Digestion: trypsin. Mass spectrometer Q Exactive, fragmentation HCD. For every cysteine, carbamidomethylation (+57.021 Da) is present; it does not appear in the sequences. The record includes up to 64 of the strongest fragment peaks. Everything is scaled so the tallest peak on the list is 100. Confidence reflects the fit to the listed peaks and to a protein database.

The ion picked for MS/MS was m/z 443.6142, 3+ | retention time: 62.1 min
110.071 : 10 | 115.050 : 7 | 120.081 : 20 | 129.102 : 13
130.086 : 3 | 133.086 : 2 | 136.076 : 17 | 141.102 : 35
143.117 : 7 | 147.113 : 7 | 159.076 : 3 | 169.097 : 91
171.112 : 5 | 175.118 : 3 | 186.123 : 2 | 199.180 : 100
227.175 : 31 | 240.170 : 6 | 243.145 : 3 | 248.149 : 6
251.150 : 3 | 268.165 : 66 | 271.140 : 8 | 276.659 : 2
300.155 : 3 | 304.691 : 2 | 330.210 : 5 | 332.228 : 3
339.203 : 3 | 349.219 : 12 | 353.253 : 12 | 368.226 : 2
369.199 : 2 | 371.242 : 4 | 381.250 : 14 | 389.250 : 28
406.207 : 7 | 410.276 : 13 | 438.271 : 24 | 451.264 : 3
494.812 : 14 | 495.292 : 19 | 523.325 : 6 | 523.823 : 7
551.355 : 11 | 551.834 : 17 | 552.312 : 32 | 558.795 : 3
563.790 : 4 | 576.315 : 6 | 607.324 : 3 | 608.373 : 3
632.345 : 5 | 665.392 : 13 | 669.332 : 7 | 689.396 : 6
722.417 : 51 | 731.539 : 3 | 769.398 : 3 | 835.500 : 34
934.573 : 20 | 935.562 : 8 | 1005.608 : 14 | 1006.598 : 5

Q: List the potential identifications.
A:
1) LLPAVLGLYK(gg)K [99%]

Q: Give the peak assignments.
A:
* 147.113 = y1
* 389.250 = y2
* 552.312 = y3
* 276.659 = y3²⁺
* 665.392 = y4
* 722.417 = y5
* 835.500 = y6
* 934.573 = y7
* 1005.608 = y8
* 551.834 = y9²⁺
* 368.226 = y9³⁺
* 608.373 = y10²⁺
* 227.175 = b2
* 129.102 = y1-H2O
* 130.086 = y1-NH3
* 371.242 = y2-H2O
* 199.180 = a2
* 141.102 = int(PA-CO)
* 143.117 = int(AV-CO)
* 169.097 = int(PA)
* 171.112 = int(AV)
* 268.165 = int(PAV)
* 381.250 = int(LPAV)
* 406.207 = int(YK(gg))
* 438.271 = int(PAVLG)
* 551.355 = int(PAVLGL)
* 576.315 = int(GLYK(gg))
* 136.076 = imm Y